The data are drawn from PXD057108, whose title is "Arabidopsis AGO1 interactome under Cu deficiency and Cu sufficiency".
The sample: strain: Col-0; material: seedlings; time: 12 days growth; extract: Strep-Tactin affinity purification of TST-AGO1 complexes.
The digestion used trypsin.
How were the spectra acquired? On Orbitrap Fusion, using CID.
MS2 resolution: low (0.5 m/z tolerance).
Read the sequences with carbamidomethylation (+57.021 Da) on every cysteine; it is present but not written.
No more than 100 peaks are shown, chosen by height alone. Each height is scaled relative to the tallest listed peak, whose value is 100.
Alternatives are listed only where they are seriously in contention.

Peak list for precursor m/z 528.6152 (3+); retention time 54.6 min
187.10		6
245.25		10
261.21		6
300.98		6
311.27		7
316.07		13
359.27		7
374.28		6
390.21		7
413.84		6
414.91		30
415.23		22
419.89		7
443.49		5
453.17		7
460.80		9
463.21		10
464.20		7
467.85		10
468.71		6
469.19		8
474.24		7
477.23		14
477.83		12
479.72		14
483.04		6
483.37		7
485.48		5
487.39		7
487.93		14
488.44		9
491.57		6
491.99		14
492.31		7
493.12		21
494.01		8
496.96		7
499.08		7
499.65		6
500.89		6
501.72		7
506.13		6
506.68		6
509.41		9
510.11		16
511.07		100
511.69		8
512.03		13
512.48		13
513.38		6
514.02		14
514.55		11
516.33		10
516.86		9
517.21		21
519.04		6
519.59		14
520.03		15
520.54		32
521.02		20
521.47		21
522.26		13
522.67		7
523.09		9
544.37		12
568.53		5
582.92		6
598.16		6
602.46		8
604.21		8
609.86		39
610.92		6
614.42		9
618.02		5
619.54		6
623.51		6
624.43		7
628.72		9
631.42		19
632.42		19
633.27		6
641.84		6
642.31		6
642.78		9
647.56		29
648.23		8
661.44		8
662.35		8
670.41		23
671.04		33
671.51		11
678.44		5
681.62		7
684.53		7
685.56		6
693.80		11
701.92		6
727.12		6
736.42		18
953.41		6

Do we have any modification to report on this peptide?
No reportable modification.

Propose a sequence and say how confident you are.
LMNKDFGFSGILGGK
Certainty: 0.99

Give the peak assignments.
b2 (245.25) | y3 (261.21) | y7(2+) (316.07) | b3 (359.27) | y4 (374.28) | b8(2+) (477.23) | y10(2+) (491.99) | b9(2+) (520.54) | y6 (544.37) | b5 (602.46) | y7 (631.42) | b12(2+) (662.35) | y13(2+) (670.41) | b8 (953.41)

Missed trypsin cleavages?
The number of missed sites is 1: after K4.

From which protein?
Pectin acetylesterase 11 (PAE11, Q9FH82), residues 89 to 103; the same sequence is also encoded elsewhere (other genes: 3).